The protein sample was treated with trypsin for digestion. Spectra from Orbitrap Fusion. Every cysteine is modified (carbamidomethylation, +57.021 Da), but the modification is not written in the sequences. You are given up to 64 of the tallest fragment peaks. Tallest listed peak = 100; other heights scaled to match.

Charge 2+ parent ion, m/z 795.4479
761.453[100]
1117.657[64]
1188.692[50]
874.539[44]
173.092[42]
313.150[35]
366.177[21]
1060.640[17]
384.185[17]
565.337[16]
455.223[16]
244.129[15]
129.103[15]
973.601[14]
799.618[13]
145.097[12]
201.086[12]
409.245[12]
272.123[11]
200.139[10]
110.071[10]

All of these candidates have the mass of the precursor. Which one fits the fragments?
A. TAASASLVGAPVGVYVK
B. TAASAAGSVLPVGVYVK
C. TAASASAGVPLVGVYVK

Answer: B

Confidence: 99%
Explained peaks:
- y3, 409.245
- y5, 565.337
- y7, 761.453
- y8, 874.539
- y9, 973.601
- y10, 1060.640
- y11, 1117.657
- y12, 1188.692
- b2, 173.092
- b3, 244.129
- y1-H2O, 129.103
- b4-H2O, 313.150
- b5-H2O, 384.185
- b6-H2O, 455.223
- a2, 145.097